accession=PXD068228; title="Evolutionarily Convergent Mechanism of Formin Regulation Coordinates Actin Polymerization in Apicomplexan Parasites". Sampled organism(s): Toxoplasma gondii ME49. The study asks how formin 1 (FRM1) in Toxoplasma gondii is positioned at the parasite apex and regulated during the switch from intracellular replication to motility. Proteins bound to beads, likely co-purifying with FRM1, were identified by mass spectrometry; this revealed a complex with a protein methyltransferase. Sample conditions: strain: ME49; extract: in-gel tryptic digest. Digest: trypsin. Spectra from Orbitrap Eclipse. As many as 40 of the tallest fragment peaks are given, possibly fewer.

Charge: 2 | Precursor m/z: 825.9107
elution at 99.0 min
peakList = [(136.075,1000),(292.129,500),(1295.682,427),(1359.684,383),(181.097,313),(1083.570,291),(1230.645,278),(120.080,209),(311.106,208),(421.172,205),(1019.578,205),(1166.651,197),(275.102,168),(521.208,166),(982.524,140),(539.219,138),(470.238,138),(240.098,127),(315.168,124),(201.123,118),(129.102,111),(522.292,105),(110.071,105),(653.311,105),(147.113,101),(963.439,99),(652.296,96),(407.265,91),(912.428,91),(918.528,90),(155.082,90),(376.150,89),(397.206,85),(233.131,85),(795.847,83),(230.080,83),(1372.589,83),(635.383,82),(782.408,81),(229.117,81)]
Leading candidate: YQEFTSLM[Oxidation]LDFLK
Estimated confidence: 0.99
Elemental formula: C77H115N15O23S; Theoretical neutral mass: 1649.8011 Da; Matched intensity: 69%; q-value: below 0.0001; From protein: Clathrin heavy chain (TGME49_290950, S8G8J0); Taxon: Toxoplasma gondii; Order not shown by the fragments: Y1-Q2, S6-L7, F11-L12
Fragment annotation: 120.080 is F immonium; 129.102 is y1-H2O; 136.075 is Y immonium; 147.113 is y1; 201.123 is internal-SL; 229.117 is internal-LD; 275.102 is b2-NH3; 292.129 is b2; 376.150 is internal-M[Oxidation]LD; 407.265 is y3; 421.172 is b3; 522.292 is y4; 635.383 is y5; 782.408 is y6; 918.528 is y8-CH4SO; 982.524 is y8; 1019.578 is y9-CH4SO; 1083.570 is y9; 1166.651 is y10-CH4SO; 1230.645 is y10; 1295.682 is y11-CH4SO; 1359.684 is y11